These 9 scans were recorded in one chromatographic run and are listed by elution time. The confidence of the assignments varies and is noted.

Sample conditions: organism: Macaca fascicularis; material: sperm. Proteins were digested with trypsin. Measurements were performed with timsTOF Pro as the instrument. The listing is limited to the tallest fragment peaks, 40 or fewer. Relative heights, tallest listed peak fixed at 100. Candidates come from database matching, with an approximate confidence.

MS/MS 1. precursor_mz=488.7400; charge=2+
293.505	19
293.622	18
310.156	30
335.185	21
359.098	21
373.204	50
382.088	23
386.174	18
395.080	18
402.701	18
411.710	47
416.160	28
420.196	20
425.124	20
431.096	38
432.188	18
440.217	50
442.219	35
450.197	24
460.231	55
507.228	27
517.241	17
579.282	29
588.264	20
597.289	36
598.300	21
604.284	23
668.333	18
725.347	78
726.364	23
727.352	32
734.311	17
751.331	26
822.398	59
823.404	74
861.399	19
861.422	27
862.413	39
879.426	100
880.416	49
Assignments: 373.204 (y3 +PEK), 460.231 (y4 +S), 597.289 (y5 +H), 668.333 (y6 +A), 725.347 (y7 +G), 822.398 (y8 +P), 411.710 (y8^2), 879.426 (y9 +G), 440.217 (y9^2), 517.241 (b6), 604.284 (b7 +S), 442.219 (y4-H2O), 579.282 (y5-H2O), 402.701 (y8-H2O^2), 861.422 (y9-H2O), 862.413 (y9-NH3)
Best candidate: PGPGAHSPEK
Probability: 0.99
Theoretical neutral mass: 975.4774 Da; Precursor error: -12.2 ppm; Matched intensity: 52%; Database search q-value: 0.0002

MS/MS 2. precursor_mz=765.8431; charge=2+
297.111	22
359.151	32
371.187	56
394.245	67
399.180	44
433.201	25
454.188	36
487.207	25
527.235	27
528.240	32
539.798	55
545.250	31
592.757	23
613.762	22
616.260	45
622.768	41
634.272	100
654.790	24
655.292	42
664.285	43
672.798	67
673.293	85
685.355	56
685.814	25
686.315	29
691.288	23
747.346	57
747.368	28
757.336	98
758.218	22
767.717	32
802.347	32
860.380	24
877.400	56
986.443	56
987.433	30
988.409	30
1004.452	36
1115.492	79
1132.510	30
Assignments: 433.201 (y3 +EER), 634.272 (y5 +SN), 747.368 (y6 +L), 1004.452 (y9 +GAE), 1132.510 (y10 +Q), 672.798 (y12^2 +T(-h2o)E), 399.180 (b4), 527.235 (b5 +Q), 655.292 (b7 +GA), 616.260 (y5-H2O), 986.443 (y9-H2O), 987.433 (y9-NH3), 1115.492 (y10-NH3), 622.768 (y11-NH3^2), 664.285 (y12-NH3^2), 371.187 (a4), 757.336 (parent-NH3^2)
Best candidate: SVT(-h2o)EQGAELSNEER
Probability: 0.55
Other candidates: SVTE(-h2o)QGAELSNEER, 0.30
The doubt is over which residue is modified.

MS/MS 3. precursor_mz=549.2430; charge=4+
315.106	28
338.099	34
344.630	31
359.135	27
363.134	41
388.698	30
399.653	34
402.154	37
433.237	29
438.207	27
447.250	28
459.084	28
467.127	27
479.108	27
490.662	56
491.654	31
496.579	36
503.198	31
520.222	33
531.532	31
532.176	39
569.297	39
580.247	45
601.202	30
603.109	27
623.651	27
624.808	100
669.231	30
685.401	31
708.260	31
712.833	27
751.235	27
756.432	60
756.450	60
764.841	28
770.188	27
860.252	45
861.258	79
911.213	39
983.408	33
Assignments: nothing assigned
Best candidate: not identified

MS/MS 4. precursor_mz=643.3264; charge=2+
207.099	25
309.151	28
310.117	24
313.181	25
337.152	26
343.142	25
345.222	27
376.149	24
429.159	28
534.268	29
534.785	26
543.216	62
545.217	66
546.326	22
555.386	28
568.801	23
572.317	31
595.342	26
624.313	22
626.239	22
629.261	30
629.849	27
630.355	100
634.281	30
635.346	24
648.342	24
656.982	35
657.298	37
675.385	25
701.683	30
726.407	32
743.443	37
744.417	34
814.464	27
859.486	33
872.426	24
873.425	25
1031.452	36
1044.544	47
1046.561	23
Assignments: 630.355 (y6), 743.443 (y7 +I), 814.464 (y8 +A), 343.142 (b3 +QMT(-h2o)), 543.216 (b5 +EA), 726.407 (y7-NH3)
Best candidate: QMT(-h2o)EAIGPSTIR
Probability: 0.25
Other candidates: QMTE(-h2o)AIGPSTIR, 0.15
The doubt is over which residue is modified.

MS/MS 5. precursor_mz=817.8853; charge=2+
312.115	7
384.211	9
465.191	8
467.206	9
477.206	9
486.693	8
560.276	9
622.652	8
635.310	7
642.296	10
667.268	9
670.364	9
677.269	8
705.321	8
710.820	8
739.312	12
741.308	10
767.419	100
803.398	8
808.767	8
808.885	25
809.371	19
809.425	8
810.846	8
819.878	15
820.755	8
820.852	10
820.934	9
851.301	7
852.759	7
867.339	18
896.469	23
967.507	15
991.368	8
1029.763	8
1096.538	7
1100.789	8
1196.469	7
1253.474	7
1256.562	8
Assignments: 670.364 (y6), 767.419 (y7 +P), 384.211 (y7^2), 896.469 (y8 +E), 967.507 (y9 +A), 1096.538 (y10 +E), 1256.562 (y11 +C(cam)), 667.268 (b5), 867.339 (b7 +AE), 808.885 (parent-NH3^2)
Best candidate: TLYC(cam)EAEPPPTVEK picked at isotope +1
Probability: 0.90
Theoretical neutral mass: 1632.7705 Da; Matched intensity: 46%; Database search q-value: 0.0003

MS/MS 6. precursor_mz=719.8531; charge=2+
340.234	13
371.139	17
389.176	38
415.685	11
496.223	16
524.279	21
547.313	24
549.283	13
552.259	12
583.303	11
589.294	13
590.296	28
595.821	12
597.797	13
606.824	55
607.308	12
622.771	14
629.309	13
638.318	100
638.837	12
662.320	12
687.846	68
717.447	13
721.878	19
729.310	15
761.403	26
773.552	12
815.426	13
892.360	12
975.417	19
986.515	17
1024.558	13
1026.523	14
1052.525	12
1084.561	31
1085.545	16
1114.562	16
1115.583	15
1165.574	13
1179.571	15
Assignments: nothing assigned
Best candidate: no confident match

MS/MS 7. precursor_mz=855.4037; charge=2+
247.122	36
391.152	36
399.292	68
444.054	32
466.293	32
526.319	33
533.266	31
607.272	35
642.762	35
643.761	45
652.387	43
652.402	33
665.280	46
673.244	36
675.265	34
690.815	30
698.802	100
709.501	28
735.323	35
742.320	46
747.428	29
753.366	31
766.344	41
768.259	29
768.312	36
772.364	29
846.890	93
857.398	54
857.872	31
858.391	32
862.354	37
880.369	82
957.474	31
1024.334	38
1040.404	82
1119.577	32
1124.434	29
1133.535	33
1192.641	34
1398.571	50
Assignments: 665.280 (y5), 880.369 (y7 +NT), 1040.404 (y8 +C(cam)), 698.802 (y12^2), 742.320 (y13^2 +S), 862.354 (y7-H2O), 466.293 (b5-H2O), 652.402 (b7-H2O), 846.890 (parent-NH3^2)
Best candidate: ILSLGSVC(cam)NTGLC(cam)C(cam)R
Probability: 0.90
Theoretical neutral mass: 1708.8059 Da; Precursor error: -7.6 ppm; Matched intensity: 33%; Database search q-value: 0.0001; Specificity: one end was not made by the enzyme

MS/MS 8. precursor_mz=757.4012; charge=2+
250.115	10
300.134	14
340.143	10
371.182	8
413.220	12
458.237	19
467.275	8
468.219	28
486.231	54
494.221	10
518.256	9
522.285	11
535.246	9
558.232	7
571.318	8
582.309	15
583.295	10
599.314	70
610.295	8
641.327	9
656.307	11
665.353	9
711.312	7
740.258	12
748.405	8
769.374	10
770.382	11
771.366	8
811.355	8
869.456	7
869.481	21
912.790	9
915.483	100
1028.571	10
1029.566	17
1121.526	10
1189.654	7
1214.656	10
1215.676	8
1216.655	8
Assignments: 915.483 (y8), 458.237 (y8^2), 1028.571 (y9 +I), 1214.656 (y11 +SV), 300.134 (b3 +PMA), 486.231 (b5 +SV), 599.314 (b6 +I), 468.219 (b5-H2O), 571.318 (a6)
Best candidate: PMASVIPSGVEWIK
Probability: 0.60

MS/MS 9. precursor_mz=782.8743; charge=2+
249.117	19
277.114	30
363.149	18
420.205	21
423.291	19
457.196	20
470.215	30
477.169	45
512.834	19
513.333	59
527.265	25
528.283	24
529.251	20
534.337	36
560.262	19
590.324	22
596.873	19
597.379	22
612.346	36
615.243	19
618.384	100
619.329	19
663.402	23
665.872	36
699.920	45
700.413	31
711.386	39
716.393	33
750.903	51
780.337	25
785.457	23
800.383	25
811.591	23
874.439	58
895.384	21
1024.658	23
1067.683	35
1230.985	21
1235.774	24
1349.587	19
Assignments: 527.265 (b6), 711.386 (b8 +LA), 874.439 (b9 +Y)
Best candidate: GPMAGILAYTEDEVV
Probability: 0.60